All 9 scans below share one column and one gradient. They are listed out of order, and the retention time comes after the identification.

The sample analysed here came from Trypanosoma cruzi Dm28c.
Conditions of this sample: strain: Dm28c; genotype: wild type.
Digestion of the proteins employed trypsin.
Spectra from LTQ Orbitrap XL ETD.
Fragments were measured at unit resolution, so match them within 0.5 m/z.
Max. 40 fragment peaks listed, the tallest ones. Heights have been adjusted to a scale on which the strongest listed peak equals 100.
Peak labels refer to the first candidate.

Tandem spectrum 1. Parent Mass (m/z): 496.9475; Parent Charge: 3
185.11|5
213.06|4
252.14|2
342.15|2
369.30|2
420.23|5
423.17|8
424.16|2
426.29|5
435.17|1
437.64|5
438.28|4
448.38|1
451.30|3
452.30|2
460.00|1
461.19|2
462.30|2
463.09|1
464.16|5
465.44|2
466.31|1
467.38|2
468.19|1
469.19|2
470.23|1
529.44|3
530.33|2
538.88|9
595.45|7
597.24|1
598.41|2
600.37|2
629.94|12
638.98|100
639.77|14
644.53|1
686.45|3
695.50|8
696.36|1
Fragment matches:
m/z 529.44: y4
m/z 600.37: y5
m/z 538.88: y9^2
m/z 595.45: y10^2
m/z 638.98: y11^2
m/z 695.50: y12^2
m/z 213.06: b2
m/z 629.94: y11-18^2
m/z 185.11: a2
Sequence: VLSLSDHHALLQR
P(correct): 99%
Other possibilities: none found
tR = 39.6 min

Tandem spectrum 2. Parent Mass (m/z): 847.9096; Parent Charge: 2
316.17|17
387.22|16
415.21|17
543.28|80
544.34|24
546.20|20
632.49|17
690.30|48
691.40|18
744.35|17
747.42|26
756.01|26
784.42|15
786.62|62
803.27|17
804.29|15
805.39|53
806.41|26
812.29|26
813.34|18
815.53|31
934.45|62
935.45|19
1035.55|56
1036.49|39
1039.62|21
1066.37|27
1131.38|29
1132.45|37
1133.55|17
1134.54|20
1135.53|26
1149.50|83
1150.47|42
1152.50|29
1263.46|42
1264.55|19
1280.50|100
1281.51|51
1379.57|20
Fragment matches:
m/z 543.28: y5
m/z 690.30: y6
m/z 805.39: y7
m/z 934.45: y8
m/z 1035.55: y9
m/z 1149.50: y10
m/z 1280.50: y11
m/z 1379.57: y12
m/z 756.01: y13^2
m/z 316.17: b3
m/z 415.21: b4
m/z 546.20: b5
m/z 1152.50: b10
m/z 1132.45: y10-17
m/z 744.35: b7-17
m/z 1134.54: b10-18
m/z 1135.53: b10-17
m/z 387.22: a4
m/z 544.34: y5 13C
m/z 691.40: y6 13C
m/z 806.41: y7 13C
m/z 935.45: y8 13C
m/z 1036.49: y9 13C
m/z 1133.55: y10-17 13C
m/z 1150.47: y10 13C
m/z 1281.51: y11 13C
Sequence: LAMVMNTEDFPEGIK
P(correct): 99%
Other possibilities: none found
tR = 57.9 min

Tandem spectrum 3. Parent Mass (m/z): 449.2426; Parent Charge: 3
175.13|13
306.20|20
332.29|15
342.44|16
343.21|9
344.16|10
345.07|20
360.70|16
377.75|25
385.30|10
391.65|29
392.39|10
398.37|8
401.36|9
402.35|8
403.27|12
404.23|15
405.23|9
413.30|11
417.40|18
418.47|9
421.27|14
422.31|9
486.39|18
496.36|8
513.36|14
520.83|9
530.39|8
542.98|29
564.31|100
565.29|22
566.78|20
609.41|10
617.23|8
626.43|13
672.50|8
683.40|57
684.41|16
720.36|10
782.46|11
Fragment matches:
m/z 175.13: y1
m/z 306.20: y2
m/z 564.31: y4
m/z 332.29: y5^2
m/z 720.36: y6
m/z 360.70: y6^2
m/z 417.40: y7^2
m/z 398.37: b4
m/z 513.36: b5
m/z 626.43: b6
m/z 683.40: b7
m/z 342.44: b7^2
m/z 782.46: b8
m/z 520.83: b10^2
m/z 496.36: b5-17
m/z 609.41: y11^2 or b6-17
m/z 565.29: y4 13C
m/z 684.41: b7 13C
Sequence: KVAVDLGVEEMR
P(correct): 99%
Other possibilities: none found
tR = 42.8 min

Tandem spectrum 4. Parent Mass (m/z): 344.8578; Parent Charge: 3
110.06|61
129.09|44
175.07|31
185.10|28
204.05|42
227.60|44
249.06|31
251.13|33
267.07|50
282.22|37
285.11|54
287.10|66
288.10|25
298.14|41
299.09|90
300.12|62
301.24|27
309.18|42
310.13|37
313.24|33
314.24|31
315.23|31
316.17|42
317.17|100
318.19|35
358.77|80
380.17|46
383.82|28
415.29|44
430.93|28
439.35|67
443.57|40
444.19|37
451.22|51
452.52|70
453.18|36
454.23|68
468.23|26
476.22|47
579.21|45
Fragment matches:
m/z 204.05: y2
m/z 317.17: y3
m/z 454.23: y4
m/z 227.60: y4^2
m/z 383.82: y7^2
m/z 267.07: b2
m/z 380.17: b3
m/z 451.22: b4
m/z 579.21: b5
m/z 358.77: b6^2
m/z 415.29: b7^2
m/z 444.19: b8^2
m/z 129.09: y1-18
m/z 110.06: imm. H
Sequence: HEIAQHLGK
P(correct): 99%
Other possibilities: none found
tR = 22.2 min

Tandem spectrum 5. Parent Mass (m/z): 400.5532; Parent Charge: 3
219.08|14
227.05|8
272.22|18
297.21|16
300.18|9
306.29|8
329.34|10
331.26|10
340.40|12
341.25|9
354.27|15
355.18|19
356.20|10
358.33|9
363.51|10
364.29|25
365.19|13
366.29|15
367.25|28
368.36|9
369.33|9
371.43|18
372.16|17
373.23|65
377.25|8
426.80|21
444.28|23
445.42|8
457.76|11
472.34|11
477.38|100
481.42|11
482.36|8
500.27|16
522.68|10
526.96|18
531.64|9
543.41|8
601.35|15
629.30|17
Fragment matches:
m/z 331.26: y3
m/z 444.28: y4
m/z 543.41: y5
m/z 272.22: y5^2
m/z 477.38: y9^2
m/z 526.96: y10^2
m/z 329.34: b6^2
m/z 219.08: a2
m/z 445.42: y4 13C
Sequence: M[+15.9949]VTGDHVLIAK
P(correct): 99%
Other possibilities: none found
tR = 32.6 min

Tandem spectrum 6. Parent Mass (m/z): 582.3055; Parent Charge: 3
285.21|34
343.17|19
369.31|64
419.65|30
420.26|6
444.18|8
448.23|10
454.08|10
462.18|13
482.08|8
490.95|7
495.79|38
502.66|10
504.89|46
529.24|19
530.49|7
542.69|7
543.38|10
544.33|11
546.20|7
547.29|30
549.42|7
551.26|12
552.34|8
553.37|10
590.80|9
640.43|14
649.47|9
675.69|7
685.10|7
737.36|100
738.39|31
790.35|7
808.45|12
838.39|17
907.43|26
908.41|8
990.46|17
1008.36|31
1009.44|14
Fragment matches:
m/z 343.17: y3
m/z 285.21: y5^2
m/z 737.36: y7
m/z 369.31: y7^2
m/z 838.39: y8
m/z 419.65: y8^2
m/z 542.69: y10^2
m/z 649.47: y13^2
m/z 685.10: y14^2
m/z 448.23: b5
m/z 547.29: b6
m/z 808.45: b9
m/z 907.43: b10
m/z 1008.36: b11
m/z 504.89: b11^2
m/z 553.37: b12^2
m/z 551.26: y5-18
m/z 590.80: y12-18^2
m/z 529.24: b6-18
m/z 990.46: b11-18
m/z 495.79: b11-18^2
m/z 544.33: b12-18^2
m/z 454.08: b10^2 or y4-18
m/z 640.43: y6 or y13-18^2
m/z 738.39: y7 13C
m/z 908.41: b10 13C
m/z 1009.44: b11 13C
Sequence: FGTAAVGGFVTPAPEAPR
P(correct): 99%
Other possibilities: none found
tR = 53.0 min

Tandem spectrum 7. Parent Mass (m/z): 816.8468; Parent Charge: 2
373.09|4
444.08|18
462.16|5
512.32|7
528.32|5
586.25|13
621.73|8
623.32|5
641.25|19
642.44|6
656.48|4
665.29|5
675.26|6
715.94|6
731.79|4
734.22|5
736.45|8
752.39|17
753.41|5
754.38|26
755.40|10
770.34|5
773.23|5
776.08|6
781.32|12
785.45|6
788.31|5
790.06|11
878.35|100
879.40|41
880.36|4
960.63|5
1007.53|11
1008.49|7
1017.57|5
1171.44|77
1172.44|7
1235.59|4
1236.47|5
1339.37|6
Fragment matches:
m/z 1017.57: y8
m/z 1171.44: y10
m/z 586.25: y10^2
m/z 621.73: y11^2
m/z 665.29: y12^2
m/z 752.39: y14^2
m/z 462.16: b5
m/z 788.31: b9
m/z 1339.37: b13
m/z 373.09: b4-18
m/z 444.08: b5-18
m/z 770.34: b9-18
m/z 1172.44: y10 13C
Sequence: [+42.0106]-SSSSAPGGDC[+57.0215]DYIFK
P(correct): 99%
Other possibilities: none found
tR = 55.6 min

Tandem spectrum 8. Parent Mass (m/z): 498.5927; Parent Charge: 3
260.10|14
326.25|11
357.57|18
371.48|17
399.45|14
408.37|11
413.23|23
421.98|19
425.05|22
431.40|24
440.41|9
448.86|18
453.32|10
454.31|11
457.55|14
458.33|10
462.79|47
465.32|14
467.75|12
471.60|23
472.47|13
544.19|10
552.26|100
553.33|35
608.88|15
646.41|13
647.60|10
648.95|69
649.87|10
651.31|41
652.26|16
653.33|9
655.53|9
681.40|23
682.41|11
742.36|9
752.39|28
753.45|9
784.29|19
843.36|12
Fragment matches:
m/z 260.10: y2
m/z 552.26: y4
m/z 651.31: y5
m/z 326.25: y5^2
m/z 752.39: y6
m/z 655.53: y10^2
m/z 742.36: b6
m/z 843.36: b7
m/z 471.60: b8^2
m/z 462.79: b8-18^2
m/z 608.88: b10-18^2
m/z 652.26: y5 13C
m/z 753.45: y6 13C
Sequence: LAHQEYTVYELK
P(correct): 99%
Other possibilities: none found
tR = 40.1 min

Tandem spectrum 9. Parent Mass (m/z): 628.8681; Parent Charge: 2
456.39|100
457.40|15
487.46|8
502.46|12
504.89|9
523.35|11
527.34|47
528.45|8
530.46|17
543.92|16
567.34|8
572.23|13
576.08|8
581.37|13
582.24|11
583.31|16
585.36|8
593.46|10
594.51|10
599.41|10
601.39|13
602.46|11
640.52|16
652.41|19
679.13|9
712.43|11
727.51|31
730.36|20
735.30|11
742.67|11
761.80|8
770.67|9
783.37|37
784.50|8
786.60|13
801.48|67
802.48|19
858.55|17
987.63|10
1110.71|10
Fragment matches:
m/z 456.39: y4
m/z 527.34: y5
m/z 640.52: y6
m/z 727.51: y7
m/z 858.55: y8
m/z 987.63: y9
m/z 543.92: y10^2
m/z 530.46: b5
m/z 730.36: b7
m/z 801.48: b8
m/z 1110.71: b11
m/z 599.41: b6-18
m/z 712.43: b7-18
m/z 783.37: b8-18
m/z 457.40: y4 13C
m/z 528.45: y5 13C
m/z 784.50: b8-18 13C
m/z 802.48: b8 13C
Sequence: GIVEMSIAPIVK
P(correct): 99%
Other possibilities: none found
tR = 58.2 min